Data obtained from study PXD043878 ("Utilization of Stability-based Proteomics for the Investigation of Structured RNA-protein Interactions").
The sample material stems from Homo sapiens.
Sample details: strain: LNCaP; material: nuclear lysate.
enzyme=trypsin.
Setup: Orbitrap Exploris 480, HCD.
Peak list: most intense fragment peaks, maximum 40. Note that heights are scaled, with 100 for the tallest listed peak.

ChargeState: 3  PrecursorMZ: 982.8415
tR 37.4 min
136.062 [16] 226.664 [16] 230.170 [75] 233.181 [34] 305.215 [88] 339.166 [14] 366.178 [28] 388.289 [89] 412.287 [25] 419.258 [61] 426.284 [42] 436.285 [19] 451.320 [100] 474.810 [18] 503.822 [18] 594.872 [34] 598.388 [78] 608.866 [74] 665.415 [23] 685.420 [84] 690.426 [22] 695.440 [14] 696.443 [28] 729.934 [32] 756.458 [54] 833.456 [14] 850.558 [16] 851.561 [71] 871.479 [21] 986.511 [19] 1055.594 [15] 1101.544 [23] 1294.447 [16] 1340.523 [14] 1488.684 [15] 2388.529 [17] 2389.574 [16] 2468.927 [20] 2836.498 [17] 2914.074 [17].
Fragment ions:
451.320 → y1 +K[TMTpro]
598.388 → y2 +F
685.420 → y3 +S
756.458 → y4 +A
871.479 → y5 +D
986.511 → y6 +D
1101.544 → y7 +D
1488.684 → y11
419.258 → b1 +[TMTpro]-N
851.561 → b2 +K[TMTpro]
426.284 → b2++
474.810 → b3++ +P
608.866 → b6++ +GPN
665.415 → b7++ +I
729.934 → b8++ +E
366.178 → int. PGPN
305.215 → cleaved tag
Putative peptide: [TMTpro]-NK[TMTpro]PGPNIESGNEDDDASFK[TMTpro] (almost certain, 99%)
Formula: C108[13C]21H203N27[15N]6O44
Error: -5.5 ppm
Backbone bonds with an ion: 13 of 18
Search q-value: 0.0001
From protein: Eukaryotic translation initiation factor 5B (EIF5B, O60841)
Organism: Homo sapiens